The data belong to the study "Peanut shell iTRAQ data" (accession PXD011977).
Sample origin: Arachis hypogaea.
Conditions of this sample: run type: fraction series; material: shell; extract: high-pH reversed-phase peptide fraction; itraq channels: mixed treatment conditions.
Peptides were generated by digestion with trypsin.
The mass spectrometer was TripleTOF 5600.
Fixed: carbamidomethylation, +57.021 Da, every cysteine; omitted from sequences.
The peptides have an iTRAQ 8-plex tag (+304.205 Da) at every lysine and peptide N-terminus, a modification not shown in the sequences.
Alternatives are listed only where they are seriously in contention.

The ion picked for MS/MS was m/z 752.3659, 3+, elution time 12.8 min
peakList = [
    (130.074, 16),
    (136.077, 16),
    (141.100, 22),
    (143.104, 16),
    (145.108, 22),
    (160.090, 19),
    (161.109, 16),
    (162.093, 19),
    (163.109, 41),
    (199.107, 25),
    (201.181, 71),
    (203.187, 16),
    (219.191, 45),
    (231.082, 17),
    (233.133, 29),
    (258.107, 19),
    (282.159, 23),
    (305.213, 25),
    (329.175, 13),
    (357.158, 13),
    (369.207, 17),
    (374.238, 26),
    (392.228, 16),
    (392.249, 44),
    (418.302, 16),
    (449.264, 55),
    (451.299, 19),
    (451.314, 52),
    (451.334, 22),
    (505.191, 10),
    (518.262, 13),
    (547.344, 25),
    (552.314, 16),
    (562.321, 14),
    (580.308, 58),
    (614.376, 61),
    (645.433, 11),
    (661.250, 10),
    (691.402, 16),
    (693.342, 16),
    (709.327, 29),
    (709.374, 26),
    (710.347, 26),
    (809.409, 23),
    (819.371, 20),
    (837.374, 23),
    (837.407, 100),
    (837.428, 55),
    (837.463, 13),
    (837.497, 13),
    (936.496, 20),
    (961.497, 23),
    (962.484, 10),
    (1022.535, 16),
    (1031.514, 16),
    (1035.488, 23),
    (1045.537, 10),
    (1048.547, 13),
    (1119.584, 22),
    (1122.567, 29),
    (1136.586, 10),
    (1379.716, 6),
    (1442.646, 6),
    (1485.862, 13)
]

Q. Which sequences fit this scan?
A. {"SGMEQPTTSATDMYK": "99%"}

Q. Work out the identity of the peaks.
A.
y1	451.314
y2	614.376
y5	961.497
y7	1119.584
b1	392.249
b2	449.264
b3	580.308
b5	837.407
b7	1035.488
a3	552.314
a5	809.409
Imm-Y	136.077
tag ion	305.213

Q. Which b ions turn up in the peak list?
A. b1, b2, b3, b5 and b7.

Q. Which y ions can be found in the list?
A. y1, y2, y5 and y7.

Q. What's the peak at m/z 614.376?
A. At m/z 614.376: y2, corresponding to the last 2 residues (YK), charge 1+.